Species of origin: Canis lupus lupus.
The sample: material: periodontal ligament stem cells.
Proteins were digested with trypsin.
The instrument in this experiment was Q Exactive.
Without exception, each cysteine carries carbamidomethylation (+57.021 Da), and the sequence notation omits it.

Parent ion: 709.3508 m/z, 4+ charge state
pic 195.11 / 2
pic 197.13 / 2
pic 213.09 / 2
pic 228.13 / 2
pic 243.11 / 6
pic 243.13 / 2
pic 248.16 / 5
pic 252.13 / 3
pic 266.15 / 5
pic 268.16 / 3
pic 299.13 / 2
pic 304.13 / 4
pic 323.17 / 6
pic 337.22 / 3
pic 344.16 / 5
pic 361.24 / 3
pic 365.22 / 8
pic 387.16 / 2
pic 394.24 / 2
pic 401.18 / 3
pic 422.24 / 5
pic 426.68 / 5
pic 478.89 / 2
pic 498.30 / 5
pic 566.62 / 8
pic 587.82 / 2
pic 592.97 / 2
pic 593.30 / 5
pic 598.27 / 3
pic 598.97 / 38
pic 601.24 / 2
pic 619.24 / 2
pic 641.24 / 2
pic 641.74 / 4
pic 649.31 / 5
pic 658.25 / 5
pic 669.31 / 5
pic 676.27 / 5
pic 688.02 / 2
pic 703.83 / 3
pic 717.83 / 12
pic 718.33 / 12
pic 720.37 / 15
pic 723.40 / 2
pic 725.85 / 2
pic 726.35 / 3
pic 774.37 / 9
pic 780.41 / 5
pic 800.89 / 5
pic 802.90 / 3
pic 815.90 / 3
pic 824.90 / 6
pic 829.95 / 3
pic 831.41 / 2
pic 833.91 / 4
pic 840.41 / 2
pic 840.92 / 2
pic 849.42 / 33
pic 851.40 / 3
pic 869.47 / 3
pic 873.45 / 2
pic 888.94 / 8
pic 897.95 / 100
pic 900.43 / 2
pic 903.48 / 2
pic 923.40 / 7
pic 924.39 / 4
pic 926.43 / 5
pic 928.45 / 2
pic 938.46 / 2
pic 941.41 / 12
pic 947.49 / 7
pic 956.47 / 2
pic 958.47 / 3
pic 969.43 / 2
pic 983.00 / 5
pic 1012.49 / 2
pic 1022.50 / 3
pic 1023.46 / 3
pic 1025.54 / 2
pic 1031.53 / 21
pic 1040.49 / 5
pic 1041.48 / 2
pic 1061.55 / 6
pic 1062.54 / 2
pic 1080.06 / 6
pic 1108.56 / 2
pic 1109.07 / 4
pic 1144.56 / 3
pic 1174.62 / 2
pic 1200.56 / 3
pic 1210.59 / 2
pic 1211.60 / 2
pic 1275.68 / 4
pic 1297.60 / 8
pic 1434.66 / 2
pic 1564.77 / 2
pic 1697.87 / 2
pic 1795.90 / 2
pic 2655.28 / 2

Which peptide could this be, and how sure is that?
GGQTGSMGPPAVPPSFRPEDELEHLTK (very strong)

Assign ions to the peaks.
195.11: internal-PP, 197.13: internal-VP, 243.11: b3, 248.16: y2, 252.13: internal-GPP, 266.15: internal-PPA, 268.16: internal-PAV, 323.17: internal-GPPA, 344.16: b4, 361.24: y3, 365.22: internal-PPAV, 401.18: b5, 498.30: y4, 566.62: y14+++, 598.97: y15+++, 601.24: b7-H2O, 619.24: b7, 658.25: b8-H2O, 676.27: b8, 688.02: y18+++, 720.37: y19+++, 723.40: y6-NH3, 800.89: y13++, 840.92: y14-NH3++, 849.42: y14++, 869.47: y7, 888.94: y15-H2O++, 897.95: y15++, 923.40: b11-H2O, 924.39: b11-NH3, 941.41: b11, 947.49: y16++, 983.00: y17++, 1031.53: y18++, 1040.49: b12, 1080.06: y19++, 1108.56: y20++, 1109.07: y20++ isotope, 1210.59: y10, 1211.60: y10 isotope

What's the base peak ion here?
The identity of the m/z 897.95 peak is y15++: the last 15 residues (PPSFRPEDELEHLTK), charge 2+.

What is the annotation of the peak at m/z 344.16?
The peak at m/z 344.16 is the ion b4, which here means the first 4 residues (GGQT), charge 1+.

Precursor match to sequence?
Theoretical m/z = 709.3499, thus error = +1.3 ppm.